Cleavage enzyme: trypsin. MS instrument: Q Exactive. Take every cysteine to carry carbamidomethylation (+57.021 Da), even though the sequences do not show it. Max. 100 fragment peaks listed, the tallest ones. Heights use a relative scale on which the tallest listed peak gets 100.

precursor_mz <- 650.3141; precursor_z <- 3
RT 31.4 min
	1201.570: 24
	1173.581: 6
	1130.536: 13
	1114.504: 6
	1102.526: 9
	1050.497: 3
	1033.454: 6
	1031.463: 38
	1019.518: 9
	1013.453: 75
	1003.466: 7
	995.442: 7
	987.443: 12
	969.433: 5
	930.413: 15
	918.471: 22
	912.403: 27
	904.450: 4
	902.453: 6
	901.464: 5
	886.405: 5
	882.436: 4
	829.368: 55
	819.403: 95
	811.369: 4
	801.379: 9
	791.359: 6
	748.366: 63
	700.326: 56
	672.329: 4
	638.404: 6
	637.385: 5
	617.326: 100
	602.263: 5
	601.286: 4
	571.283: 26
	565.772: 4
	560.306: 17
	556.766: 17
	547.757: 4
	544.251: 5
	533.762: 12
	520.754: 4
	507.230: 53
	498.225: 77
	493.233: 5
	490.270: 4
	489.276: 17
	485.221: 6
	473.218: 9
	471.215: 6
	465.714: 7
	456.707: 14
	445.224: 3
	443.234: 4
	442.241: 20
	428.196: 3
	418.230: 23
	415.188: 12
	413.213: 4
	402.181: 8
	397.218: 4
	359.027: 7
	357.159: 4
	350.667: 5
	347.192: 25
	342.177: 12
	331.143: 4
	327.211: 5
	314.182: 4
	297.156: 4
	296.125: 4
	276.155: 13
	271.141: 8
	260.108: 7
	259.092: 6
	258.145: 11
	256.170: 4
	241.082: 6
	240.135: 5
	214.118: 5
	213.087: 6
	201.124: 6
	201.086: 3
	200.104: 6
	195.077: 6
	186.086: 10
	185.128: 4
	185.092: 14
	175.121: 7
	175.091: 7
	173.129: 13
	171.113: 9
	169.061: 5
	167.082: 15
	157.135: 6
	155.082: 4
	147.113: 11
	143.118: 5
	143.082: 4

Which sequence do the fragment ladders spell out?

Converting the precursor at m/z 650.3141 (3+) to neutral mass gives 1947.920 Da.

With water plus a proton (19.018) as the starting point, the y ladder from the C-terminus reads:
y1 147.113: +128.095 = K
y2 276.155: +129.042 = E
y3 347.192: +71.037 = A
y4 418.230: +71.038 = A
y6 560.306: +142.076 = possibly A + A
y7 617.326: +57.020 = G
y8 748.366: +131.040 = M
y9 819.403: +71.037 = A
y10 918.471: +99.068 = V
y11 1019.518: +101.047 = T
Intact peptide (MH+) less the final y ion: 929.41 = an unresolved gap

From the N-terminus, the b series, with one proton (1.007) as its origin:
b 327.211: +326.204 = an unresolved gap
b 442.241: +115.030 = D
b 571.283: +129.042 = E
b 700.326: +129.043 = E
b 829.368: +129.042 = E
b 930.413: +101.045 = T
b 1031.463: +101.050 = T
b 1130.536: +99.073 = V
b 1201.570: +71.034 = A

The steps fix [gap 326.204]DEEETTVAMG[gap 142.076]AAEK, where a mass stands for residues that they leave open.

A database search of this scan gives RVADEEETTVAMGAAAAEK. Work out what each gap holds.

Gap 326.204 -> RVA (326.207)
Gap 142.076 -> AA (142.074)
Peptide mass: 1947.921 Da (calculated).

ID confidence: 0.99
Labelled peaks: y7 = 617.33 | y9 = 819.40 | b9-H2O = 1013.45 | y8 = 748.37 | b6 = 700.33 | b7 = 829.37 | b9-H2O²⁺ = 507.23 | b9 = 1031.46 | b8-H2O = 912.40 | b5 = 571.28 | y3 = 347.19 | b11 = 1201.57 | y4 = 418.23 | y10 = 918.47 | b4 = 442.24 | b10-H2O²⁺ = 556.77 | y6 = 560.31 | b8 = 930.41 | b8-H2O²⁺ = 456.71 | y2 = 276.16 | b10 = 1130.54 | TV-CO internal = 173.13 | b7²⁺ = 415.19 | y2-H2O = 258.15 | y1 = 147.11 | a7 = 801.38 | y11 = 1019.52 | VA internal = 171.11 | GAAA internal = 271.14 | a9 = 1003.47 | b8²⁺ = 465.71 | AMG internal = 260.11 | TV internal = 201.12 | EE-H2O internal = 241.08 | EE internal = 259.09 | GAA internal = 200.10 | a11 = 1173.58 | VA-CO internal = 143.12 | b6²⁺ = 350.67 | b3 = 327.21 | AAA internal = 214.12 | AMGA internal = 331.14 | b11²⁺ = 601.29 | a6 = 672.33 | AA internal = 143.08 | b10²⁺ = 565.77 | AE internal = 201.09